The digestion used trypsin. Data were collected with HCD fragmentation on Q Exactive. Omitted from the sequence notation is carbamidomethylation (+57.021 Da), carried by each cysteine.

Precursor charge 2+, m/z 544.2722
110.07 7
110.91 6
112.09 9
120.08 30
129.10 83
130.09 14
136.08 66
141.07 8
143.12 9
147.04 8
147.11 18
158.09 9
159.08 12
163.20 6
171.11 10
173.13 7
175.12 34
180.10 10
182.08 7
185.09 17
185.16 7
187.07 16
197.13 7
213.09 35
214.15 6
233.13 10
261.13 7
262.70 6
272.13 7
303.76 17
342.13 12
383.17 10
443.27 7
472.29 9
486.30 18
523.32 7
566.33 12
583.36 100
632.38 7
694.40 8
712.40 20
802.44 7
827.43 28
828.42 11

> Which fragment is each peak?
112.09 R-NH3 immonium | 136.08 Y immonium | 158.09 y1-NH3 | 175.12 y1 | 185.09 internal PD-CO | 213.09 internal PD | 233.13 a2 | 261.13 b2 | 342.13 internal PDE | 486.30 y4 | 566.33 y5-NH3 | 583.36 y5 | 712.40 y6 | 827.43 y7

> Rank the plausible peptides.
YPDEPPTLR
Estimated confidence: very high